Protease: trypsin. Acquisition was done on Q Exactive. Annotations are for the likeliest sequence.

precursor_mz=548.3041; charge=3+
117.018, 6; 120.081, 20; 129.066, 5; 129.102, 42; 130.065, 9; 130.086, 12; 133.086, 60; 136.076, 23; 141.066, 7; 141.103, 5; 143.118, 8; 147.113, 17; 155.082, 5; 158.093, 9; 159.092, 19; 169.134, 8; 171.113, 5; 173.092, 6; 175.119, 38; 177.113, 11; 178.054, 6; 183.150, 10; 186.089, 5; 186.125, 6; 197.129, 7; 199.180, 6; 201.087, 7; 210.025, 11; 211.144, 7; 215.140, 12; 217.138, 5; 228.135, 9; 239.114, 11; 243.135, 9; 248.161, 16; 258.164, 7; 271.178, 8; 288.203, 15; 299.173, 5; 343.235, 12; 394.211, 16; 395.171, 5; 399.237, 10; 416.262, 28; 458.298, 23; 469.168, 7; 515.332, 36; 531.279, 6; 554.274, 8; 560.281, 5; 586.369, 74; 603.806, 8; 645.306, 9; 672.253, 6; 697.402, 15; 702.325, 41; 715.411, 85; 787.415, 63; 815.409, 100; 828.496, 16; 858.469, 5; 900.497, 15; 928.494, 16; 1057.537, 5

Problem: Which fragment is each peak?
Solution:
175.119  y1 +R
288.203  y2 +L
416.262  y3 +Q
515.332  y4 +V
586.369  y5 +A
715.411  y6 +E
828.496  y7 +I
645.306  b5
702.325  b6 +G
815.409  b7 +L
928.494  b8 +I
1057.537  b9 +E
158.093  y1-NH3
271.178  y2-NH3
399.237  y3-NH3
697.402  y6-H2O
217.138  a2
787.415  a7
900.497  a8
143.118  int. GL-CO
171.113  int. GL
173.092  int. EA-CO
201.087  int. EA
215.140  int. IE-CO
228.135  int. VQ
243.135  int. IE
299.173  int. AVQ

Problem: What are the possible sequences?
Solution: MLRDEGLIEAVQLR
Probability: 99%

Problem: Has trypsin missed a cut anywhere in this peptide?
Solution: The number of missed sites is 1: after R3.